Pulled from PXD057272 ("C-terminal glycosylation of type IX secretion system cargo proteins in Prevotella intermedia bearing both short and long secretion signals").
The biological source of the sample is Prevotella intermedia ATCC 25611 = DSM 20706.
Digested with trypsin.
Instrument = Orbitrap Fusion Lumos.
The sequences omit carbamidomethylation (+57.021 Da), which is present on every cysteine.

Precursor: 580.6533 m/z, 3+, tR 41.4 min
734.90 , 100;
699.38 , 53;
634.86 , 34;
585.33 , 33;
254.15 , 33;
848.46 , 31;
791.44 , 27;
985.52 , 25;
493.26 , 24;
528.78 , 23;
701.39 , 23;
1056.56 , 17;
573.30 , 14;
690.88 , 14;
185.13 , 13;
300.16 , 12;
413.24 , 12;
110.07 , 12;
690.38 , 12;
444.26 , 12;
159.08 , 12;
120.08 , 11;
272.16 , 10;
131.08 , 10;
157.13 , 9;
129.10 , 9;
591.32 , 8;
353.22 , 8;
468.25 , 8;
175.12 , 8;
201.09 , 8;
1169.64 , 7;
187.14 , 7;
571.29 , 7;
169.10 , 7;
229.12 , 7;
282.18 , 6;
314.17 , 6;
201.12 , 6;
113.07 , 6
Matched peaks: 175.12 y1, 444.26 y4, 573.30 y5, 701.39 y6, 848.46 y7, 985.52 y8, 493.26 y8^2, 1056.56 y9, 528.78 y9^2, 1169.64 y10, 585.33 y10^2, 634.86 y11^2, 791.44 y14^2, 159.08 b2, 272.16 b3, 699.38 b13^2, 734.90 b14^2, 254.15 b3-H2O, 690.38 b13-H2O^2, 131.08 a2, 157.13 internal LA-CO, 169.10 internal AP, 185.13 internal LA, 201.09 internal AE, 201.12 internal EV-CO, 229.12 internal EV, 300.16 internal AEV, 314.17 internal LAE, 413.24 internal LAEV, 110.07 immonium H, 120.08 immonium F, 690.88 b13-H2O^2 13C
Matches:
  GTLAEVLAHFKETAPR (almost certain)
Calculated mass: 1738.9366 Da
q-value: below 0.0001
Protein: Ribosomal RNA small subunit methyltransferase I (rsmI, A0AAD1BHR2)
Taxon: Prevotella intermedia
Order not shown by the fragments: G1-T2, A4-E5